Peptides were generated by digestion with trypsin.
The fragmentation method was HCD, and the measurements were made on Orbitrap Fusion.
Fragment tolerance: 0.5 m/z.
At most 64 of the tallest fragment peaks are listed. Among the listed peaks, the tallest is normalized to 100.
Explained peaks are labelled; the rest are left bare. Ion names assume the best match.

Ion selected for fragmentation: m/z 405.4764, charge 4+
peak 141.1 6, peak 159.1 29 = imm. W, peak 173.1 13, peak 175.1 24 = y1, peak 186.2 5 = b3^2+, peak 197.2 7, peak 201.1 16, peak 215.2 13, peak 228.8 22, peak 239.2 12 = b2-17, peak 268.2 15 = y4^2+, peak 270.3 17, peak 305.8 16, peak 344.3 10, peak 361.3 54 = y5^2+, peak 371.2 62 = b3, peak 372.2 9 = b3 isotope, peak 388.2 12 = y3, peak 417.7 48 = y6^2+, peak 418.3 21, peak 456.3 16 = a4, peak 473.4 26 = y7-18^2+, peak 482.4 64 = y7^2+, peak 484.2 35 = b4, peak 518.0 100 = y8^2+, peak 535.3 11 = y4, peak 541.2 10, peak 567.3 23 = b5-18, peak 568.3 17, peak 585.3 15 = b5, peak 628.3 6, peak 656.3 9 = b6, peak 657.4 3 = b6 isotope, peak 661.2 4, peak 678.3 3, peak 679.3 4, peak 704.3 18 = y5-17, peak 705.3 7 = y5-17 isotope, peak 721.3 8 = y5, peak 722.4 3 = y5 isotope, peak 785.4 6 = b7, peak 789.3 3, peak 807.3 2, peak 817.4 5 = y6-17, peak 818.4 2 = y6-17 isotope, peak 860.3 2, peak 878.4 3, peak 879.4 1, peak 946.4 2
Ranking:
1) VRDLTAEIWFGRR (confidence 99%)
Mods: none
Chemical formula: C73H115N23O19
Monoisotopic mass: 1617.8740 Da
Precursor error: +1.6 ppm
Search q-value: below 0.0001
Measured neutral mass: 1617.876 Da
Residues the ladder does not order: V1-D3, G11-R12